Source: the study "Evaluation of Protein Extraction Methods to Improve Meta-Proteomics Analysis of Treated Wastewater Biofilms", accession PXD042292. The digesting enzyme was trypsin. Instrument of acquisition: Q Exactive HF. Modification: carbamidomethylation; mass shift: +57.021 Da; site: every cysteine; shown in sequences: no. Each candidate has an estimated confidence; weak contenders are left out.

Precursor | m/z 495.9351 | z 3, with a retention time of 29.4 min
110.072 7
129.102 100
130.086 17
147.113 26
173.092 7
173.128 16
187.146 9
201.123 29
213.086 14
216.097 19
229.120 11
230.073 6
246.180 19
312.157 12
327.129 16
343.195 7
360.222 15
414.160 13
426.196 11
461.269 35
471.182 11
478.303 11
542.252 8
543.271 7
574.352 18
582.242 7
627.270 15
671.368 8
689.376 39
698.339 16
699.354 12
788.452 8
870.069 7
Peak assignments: 129.102 (y1-H2O), 689.376 (y6), 461.269 (y4), 147.113 (y1), 246.180 (y2), 574.352 (y5), 130.086 (y1-NH3), 698.339 (b7), 327.129 (internal-PDN), 360.222 (y3), 414.160 (internal-PDNS), 312.157 (b6-H2O(2+)), 471.182 (internal-PDNSG), 671.368 (y6-H2O), 788.452 (y7), 343.195 (y3-NH3)
Potential peptides:
1) VKPDNSGVDLTNVK (0.99)
Mods: none | Molecular formula: C63H108N18O23 | Intensity explained: 65% | Backbone bonds with an ion: 7 of 13 | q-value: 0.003 | Source protein: Electron transfer flavoprotein subunit beta (L292_1558, S7WC24) | Residues: 19-32 | Organism: Acinetobacter junii | Observed mass: 1484.783 Da